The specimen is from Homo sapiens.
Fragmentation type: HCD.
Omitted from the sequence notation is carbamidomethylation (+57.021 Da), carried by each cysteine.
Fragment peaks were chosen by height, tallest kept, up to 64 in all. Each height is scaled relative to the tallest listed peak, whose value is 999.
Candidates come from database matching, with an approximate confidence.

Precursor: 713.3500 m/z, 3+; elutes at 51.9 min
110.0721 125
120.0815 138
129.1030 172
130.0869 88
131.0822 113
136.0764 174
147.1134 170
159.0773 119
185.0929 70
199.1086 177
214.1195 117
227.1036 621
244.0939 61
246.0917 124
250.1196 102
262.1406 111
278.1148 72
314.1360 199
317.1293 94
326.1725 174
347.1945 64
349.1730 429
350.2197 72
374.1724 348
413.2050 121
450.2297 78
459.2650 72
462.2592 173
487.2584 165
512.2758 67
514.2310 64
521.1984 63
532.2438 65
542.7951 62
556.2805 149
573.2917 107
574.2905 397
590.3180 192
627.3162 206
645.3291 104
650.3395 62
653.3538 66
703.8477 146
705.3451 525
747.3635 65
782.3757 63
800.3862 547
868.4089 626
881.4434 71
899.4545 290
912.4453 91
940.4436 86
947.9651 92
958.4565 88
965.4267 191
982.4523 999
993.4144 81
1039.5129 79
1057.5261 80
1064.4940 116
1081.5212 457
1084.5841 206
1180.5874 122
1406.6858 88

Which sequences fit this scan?
GTPEFLSPEVVNYDQISDK
Estimated probability: 99%
Next best: none close

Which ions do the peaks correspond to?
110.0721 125 unknown
120.0815 138 imm. F
129.1030 172 y1-H2O
130.0869 88 y1-NH3
131.0822 113 a2
136.0764 174 imm. Y
147.1134 170 y1
159.0773 119 b2
185.0929 70 SP internal
199.1086 177 TP internal
214.1195 117 VN internal
227.1036 621 PE internal
244.0939 61 DQ internal
246.0917 124 unknown
250.1196 102 NY-CO internal
262.1406 111 y2
278.1148 72 NY internal
314.1360 199 SPE internal
317.1293 94 unknown
326.1725 174 PEV internal
347.1945 64 unknown
349.1730 429 y3
350.2197 72 unknown
374.1724 348 PEF internal
413.2050 121 SPEV internal
450.2297 78 unknown
459.2650 72 unknown
462.2592 173 y4
487.2584 165 PEFL internal
512.2758 67 unknown
514.2310 64 b5-H2O
521.1984 63 NYDQ internal
532.2438 65 b5
542.7951 62 unknown
556.2805 149 unknown
573.2917 107 y5-NH3
574.2905 397 PEFLS internal
590.3180 192 y5
627.3162 206 b6-H2O
645.3291 104 b6
650.3395 62 unknown
653.3538 66 unknown
703.8477 146 y12++
705.3451 525 y6
747.3635 65 y13++
782.3757 63 unknown
800.3862 547 unknown
868.4089 626 y7
881.4434 71 unknown
899.4545 290 unknown
912.4453 91 unknown
940.4436 86 b9-H2O
947.9651 92 unknown
958.4565 88 b9
965.4267 191 y8-NH3
982.4523 999 y8
993.4144 81 unknown
1039.5129 79 b10-H2O
1057.5261 80 b10
1064.4940 116 y9-NH3
1081.5212 457 y9
1084.5841 206 unknown
1180.5874 122 y10
1406.6858 88 y12

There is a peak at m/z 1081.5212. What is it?
The peak at m/z 1081.5212 is assigned to y9, which represents the last 9 residues (VNYDQISDK), charge 1+.

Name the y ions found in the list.
y1, y2, y3, y4, y5, y6, y7, y8, y9, y10, y12 and y13.

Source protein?
Myosin light chain kinase 2, skeletal/cardiac muscle (MYLK2, Q9H1R3), residues 444 to 462.

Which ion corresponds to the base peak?
m/z 982.4523 is assigned as y8, that is, the last 8 residues (NYDQISDK), charge 1+.